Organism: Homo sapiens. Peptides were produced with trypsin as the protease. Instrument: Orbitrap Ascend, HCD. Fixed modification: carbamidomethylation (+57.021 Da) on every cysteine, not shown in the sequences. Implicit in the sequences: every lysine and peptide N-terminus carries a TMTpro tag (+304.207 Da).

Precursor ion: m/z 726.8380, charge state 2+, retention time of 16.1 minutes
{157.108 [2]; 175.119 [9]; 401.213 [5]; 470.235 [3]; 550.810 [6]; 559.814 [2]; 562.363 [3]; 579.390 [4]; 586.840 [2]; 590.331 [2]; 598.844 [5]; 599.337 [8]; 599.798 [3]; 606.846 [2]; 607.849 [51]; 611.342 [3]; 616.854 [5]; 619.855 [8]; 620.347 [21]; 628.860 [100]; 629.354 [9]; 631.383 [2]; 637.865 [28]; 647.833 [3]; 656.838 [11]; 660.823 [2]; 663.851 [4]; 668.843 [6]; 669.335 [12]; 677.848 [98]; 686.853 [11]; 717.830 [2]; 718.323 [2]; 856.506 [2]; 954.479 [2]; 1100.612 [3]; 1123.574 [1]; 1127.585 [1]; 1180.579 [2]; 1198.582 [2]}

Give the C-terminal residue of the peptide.
That is arginine (R).

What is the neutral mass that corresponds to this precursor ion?
It comes to 1451.661 Da, via (m/z − 1.00728) × 2.

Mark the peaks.
175.119: y1 +R
401.213: y3 +PE
562.363: b2 +TR
157.108: y1-18
470.235: y4-98
631.383: b3-98
954.479: b5-98
1180.579: b7-98
677.848: precursor-98^2
717.830: precursor-18^2
718.323: precursor-17^2

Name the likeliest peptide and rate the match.
1) TRS[+79.9663]RS[+79.9663]PER, probability 0.95

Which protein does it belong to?
Zinc finger Ran-binding domain-containing protein 2 (ZRANB2, O95218), residues 303 to 310.

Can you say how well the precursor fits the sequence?
Theory gives m/z 726.8377; the error is then +0.4 ppm.

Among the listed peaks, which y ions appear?
y1 and y3.

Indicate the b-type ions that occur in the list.
b2.